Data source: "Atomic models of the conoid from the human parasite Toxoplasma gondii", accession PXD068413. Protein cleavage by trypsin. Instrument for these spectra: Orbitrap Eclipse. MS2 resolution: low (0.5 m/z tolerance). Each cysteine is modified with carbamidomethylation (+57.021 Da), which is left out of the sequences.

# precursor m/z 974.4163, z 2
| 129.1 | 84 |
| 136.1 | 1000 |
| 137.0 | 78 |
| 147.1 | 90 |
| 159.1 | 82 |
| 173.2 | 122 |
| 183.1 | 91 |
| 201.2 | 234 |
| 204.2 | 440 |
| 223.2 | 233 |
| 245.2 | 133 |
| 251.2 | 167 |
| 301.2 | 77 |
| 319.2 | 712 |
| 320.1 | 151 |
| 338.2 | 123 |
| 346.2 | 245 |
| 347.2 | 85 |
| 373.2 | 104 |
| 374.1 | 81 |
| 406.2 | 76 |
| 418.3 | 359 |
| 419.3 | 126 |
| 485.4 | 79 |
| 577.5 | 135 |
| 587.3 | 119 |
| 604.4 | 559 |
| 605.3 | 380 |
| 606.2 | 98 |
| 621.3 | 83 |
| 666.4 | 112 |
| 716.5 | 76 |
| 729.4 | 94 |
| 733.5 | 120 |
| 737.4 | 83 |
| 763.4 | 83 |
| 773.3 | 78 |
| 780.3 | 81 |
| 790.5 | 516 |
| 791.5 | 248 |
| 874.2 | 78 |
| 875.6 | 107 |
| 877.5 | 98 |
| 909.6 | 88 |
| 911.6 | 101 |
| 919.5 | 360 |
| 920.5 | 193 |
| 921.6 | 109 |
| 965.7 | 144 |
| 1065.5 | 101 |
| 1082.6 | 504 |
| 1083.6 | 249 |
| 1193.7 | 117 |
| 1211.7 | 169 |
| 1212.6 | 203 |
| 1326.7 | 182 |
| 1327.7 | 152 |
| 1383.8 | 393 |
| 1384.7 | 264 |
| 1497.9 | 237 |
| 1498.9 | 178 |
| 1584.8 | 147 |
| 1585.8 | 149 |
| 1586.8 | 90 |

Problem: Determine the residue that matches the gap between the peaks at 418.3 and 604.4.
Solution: Peak-to-peak difference 186.1; matches tryptophan (W), residue mass 186.1.

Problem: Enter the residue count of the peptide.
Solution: A total of 17 residues.

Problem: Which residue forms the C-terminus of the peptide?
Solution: Lysine, K.

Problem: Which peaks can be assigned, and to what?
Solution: [(147.1, "y1+"), (204.2, "y2+"), (319.2, "y3+"), (418.3, "y4+"), (604.4, "y5+"), (733.5, "y6+"), (790.5, "y7+"), (919.5, "y8+"), (1082.6, "y9+"), (1211.7, "y10+"), (1326.7, "y11+"), (1383.8, "y12+"), (1497.9, "y13+"), (1584.8, "y14+"), (201.2, "b2+"), (737.4, "b7+"), (129.1, "y1-H2O+"), (301.2, "y3-H2O+"), (587.3, "y5-NH3+"), (716.5, "y6-NH3+"), (773.3, "y7-NH3+"), (1065.5, "y9-NH3+"), (1193.7, "y10-H2O+"), (183.1, "b2-H2O+"), (346.2, "b3-H2O+"), (173.2, "a2+"), (965.7, "parent-H2O++"), (136.1, "imm(Y)"), (159.1, "imm(W)"), (419.3, "y4+ isotope"), (791.5, "y7+ isotope"), (920.5, "y8+ isotope"), (1083.6, "y9+ isotope"), (1327.7, "y11+ isotope"), (1384.7, "y12+ isotope"), (1498.9, "y13+ isotope"), (1585.8, "y14+ isotope")]

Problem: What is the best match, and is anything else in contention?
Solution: LSYSNGDEYEGEWVDGK
Confidence in the match: confident